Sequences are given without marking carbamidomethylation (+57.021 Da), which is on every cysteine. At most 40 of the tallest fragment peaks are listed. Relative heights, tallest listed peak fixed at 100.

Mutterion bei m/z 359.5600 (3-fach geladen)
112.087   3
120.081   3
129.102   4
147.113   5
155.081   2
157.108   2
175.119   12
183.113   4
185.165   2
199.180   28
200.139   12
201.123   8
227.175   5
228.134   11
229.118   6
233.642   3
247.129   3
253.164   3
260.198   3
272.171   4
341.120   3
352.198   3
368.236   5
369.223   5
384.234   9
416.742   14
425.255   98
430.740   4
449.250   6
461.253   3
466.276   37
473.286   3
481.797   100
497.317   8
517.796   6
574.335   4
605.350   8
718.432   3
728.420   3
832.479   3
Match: LLNIRPPPR at M+1
Probability correct: 0.90
Calculated mass: 1074.6662 Da | Share of listed intensity explained: 85% | Bonds covered: 7 of 8 | Stretches of unproven order: I4-R5
Identified fragments:
112.087   3 (imm R-NH3)
120.081   3 (unknown)
129.102   4 (unknown)
147.113   5 (unknown)
155.081   2 (unknown)
157.108   2 (y1-H2O)
175.119   12 (y1)
183.113   4 (unknown)
185.165   2 (unknown)
199.180   28 (a2)
200.139   12 (int. LN-CO)
201.123   8 (unknown)
227.175   5 (b2)
228.134   11 (int. LN)
229.118   6 (unknown)
233.642   3 (y4++)
247.129   3 (unknown)
253.164   3 (unknown)
260.198   3 (unknown)
272.171   4 (y2)
341.120   3 (unknown)
352.198   3 (y3-NH3)
368.236   5 (y6++)
369.223   5 (y3)
384.234   9 (int. NIR)
416.742   14 (y7-NH3++)
425.255   98 (y7++)
430.740   4 (unknown)
449.250   6 (y4-NH3)
461.253   3 (unknown)
466.276   37 (y4)
473.286   3 (y8-NH3++)
481.797   100 (y8++)
497.317   8 (int. LNIR)
517.796   6 (unknown)
574.335   4 (unknown)
605.350   8 (y5-NH3)
718.432   3 (y6-NH3)
728.420   3 (unknown)
832.479   3 (y7-NH3)

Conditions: The sample was prepared from Homo sapiens. For digestion, trypsin was used. The method of fragmentation was HCD.